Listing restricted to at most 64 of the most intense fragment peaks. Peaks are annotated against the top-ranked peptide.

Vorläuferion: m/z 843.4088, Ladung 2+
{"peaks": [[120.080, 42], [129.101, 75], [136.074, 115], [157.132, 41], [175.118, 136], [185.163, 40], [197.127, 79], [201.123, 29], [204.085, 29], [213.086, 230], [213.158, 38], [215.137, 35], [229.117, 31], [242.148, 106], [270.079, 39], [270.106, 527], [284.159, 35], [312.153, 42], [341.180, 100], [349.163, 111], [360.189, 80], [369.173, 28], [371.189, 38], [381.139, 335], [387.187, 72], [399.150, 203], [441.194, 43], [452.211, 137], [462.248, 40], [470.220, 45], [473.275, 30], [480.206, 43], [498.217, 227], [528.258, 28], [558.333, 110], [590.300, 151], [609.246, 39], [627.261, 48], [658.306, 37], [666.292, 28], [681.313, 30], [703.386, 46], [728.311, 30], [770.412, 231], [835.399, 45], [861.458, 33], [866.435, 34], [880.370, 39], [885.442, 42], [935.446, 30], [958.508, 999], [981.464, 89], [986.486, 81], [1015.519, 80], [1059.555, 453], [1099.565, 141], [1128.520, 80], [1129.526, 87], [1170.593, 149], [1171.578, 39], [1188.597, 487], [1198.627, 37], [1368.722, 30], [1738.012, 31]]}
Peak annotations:
* 175.12 = y1+ +R
* 349.16 = y2+ +C(pam)
* 462.25 = y3+ +I
* 590.30 = y4+ +Q
* 703.39 = y5+ +I
* 861.46 = y7+ +SA
* 958.51 = y8+ +P
* 1059.56 = y9+ +T
* 1188.60 = y10+ +E
* 399.15 = b4+
* 498.22 = b5+ +V
* 627.26 = b6+ +E
* 728.31 = b7+ +T
* 1170.59 = y10-H2O+
* 1171.58 = y10-NH3+
* 381.14 = b4-H2O+
* 480.21 = b5-H2O+
* 609.25 = b6-H2O+
* 470.22 = a5+
* 201.12 = internal VE-CO
* 213.09 = internal PD
* 229.12 = internal VE
* 242.15 = internal IQ
* 270.11 = internal GPD
* 312.15 = internal PDV
* 369.17 = internal GPDV
* 441.19 = internal PDVE
ID: (ac)-SGPDVETPSAIQIC(pam)R (99%)
Chemical formula: C70H116N20O26S
Calculated monoisotopic mass: 1684.8090 Da
Precursor mass error: -3.6 ppm
Backbone bonds with an ion: 10 of 14
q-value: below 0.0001
Stretches of unproven order: S1-D4, S9-A10

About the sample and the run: Organism of origin: Homo sapiens. Sample details: material: brain tissue, Brodmann area 39; extract: sarkosyl-insoluble fraction; clinical group: corticobasal degeneration. Digestion of the proteins employed trypsin. How were the spectra acquired? On Q Exactive HF, using HCD.